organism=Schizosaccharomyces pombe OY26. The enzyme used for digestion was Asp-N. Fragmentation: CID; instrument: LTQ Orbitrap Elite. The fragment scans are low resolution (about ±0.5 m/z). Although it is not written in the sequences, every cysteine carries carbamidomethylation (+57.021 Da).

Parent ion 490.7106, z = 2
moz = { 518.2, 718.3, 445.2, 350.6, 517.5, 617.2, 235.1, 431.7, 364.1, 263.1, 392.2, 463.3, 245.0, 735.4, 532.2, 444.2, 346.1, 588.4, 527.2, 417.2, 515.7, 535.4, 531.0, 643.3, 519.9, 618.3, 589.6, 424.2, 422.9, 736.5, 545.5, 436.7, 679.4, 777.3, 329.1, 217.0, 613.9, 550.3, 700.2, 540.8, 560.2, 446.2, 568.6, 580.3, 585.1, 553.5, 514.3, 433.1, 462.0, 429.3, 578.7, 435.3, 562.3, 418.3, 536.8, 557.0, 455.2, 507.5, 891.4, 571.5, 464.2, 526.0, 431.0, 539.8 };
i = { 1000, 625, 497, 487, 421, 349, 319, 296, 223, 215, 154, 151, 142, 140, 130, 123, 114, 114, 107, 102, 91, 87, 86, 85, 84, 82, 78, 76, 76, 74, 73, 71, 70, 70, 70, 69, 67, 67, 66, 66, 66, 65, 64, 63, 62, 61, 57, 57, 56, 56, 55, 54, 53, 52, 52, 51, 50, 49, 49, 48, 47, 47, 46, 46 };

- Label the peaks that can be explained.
  518.2 = y5, 718.3 = y7, 445.2 = b4-H2O, 350.6 = y7-H2O++, 617.2 = y6, 235.1 = a2, 364.1 = b3, 263.1 = b2, 463.3 = b4, 245.0 = b2-H2O, 532.2 = b5-H2O, 346.1 = b3-H2O, 618.3 = y6 13C, 550.3 = b5, 700.2 = y7-H2O, 446.2 = b4-H2O 13C, 433.1 = y8++, 464.2 = b4 13C

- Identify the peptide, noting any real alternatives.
  DFTVSSMHG
Probability: 99%
Close rivals: none found

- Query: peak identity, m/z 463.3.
  The identity of the m/z 463.3 peak is b4: the first 4 residues (DFTV), charge 1+.